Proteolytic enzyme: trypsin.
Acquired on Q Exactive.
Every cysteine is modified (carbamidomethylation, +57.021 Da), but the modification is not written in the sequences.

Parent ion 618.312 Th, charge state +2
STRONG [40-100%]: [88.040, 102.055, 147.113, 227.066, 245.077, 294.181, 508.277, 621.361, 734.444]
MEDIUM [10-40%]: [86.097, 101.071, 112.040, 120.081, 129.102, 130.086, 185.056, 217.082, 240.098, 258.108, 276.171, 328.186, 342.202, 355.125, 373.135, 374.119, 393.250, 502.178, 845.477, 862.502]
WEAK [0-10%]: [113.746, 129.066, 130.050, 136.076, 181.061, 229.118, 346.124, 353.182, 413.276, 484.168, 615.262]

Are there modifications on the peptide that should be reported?
Yes (acetylation on the N-terminus).

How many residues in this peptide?
Residue count: 10.

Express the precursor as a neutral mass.
Subtract 1.00728 from the m/z and multiply the result by 2: 1234.609 Da.

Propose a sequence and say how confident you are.
[Acetyl]-SDEQLLDVFK (high)

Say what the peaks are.
86.097  immonium L/I
88.040  immonium D
101.071  immonium Q
102.055  a1
120.081  immonium F
129.102  y1-H2O
130.050  b1
130.086  y1-NH3
147.113  y1
217.082  a2
227.066  b2-H2O
229.118  internal-LD
240.098  internal-EQ-H2O
245.077  b2
258.108  internal-EQ
276.171  y2-H2O
294.181  y2
328.186  internal-LDV
342.202  internal-LLD
346.124  a3
355.125  internal-DEQ-H2O
373.135  internal-DEQ
374.119  b3
393.250  y3
484.168  b4-H2O
502.178  b4
508.277  y4
615.262  b5
621.361  y5
734.444  y6
845.477  y7-NH3
862.502  y7